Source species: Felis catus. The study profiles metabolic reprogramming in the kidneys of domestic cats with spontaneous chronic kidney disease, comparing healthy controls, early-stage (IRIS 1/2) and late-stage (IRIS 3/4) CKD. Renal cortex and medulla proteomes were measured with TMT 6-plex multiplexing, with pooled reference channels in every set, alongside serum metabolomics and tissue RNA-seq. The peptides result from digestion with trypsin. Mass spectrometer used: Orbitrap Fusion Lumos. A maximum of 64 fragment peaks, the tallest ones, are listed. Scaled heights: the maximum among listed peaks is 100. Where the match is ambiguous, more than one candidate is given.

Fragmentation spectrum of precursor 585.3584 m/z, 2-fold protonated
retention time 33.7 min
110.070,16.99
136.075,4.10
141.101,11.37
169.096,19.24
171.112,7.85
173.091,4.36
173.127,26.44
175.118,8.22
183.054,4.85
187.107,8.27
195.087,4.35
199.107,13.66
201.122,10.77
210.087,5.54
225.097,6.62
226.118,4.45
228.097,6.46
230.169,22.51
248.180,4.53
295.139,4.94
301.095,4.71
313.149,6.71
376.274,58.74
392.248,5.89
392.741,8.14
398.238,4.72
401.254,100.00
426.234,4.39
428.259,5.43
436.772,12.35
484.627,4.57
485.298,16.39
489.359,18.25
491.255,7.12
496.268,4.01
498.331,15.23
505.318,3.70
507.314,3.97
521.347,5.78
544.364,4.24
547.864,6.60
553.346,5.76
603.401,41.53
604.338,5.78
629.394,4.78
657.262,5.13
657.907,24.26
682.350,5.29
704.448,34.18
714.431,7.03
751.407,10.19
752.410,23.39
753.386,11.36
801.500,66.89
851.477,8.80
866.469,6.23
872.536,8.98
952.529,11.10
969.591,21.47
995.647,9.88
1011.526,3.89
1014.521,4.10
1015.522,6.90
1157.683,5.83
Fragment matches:
| m/z | ion |
|---|---|
| 376.27 | y1 |
| 489.36 | y2 |
| 603.40 | y3 |
| 704.45 | y4 |
| 801.50 | y5 |
| 401.25 | y5^2 |
| 872.54 | y6 |
| 436.77 | y6^2 |
| 969.59 | y7 |
| 485.30 | y7^2 |
| 201.12 | b2 |
| 392.25 | y5-H2O^2 |
| 392.74 | y5-NH3^2 |
| 428.26 | y6-NH3^2 |
| 173.13 | a2 |
| 141.10 | PA-CO internal |
| 169.10 | PA internal |
| 171.11 | PT-CO internal |
| 199.11 | PT internal |
| 295.14 | PTN-H2O internal |
| 313.15 | PTN internal |
| 426.23 | PTNL internal |
| 230.17 | intact tag |
Likeliest peptide: TVPAPTNLK[TMT6plex]
Match confidence: very high, 99%
Formula: C50[13C]4H93N12[15N]O15
Bonds covered: 7 of 8
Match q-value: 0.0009
Protein match: Collagen type XII alpha 1 chain (COL12A1, A0ABI7XGY5)
Residues: 1653-1661
Stretches of unproven order: T1-V2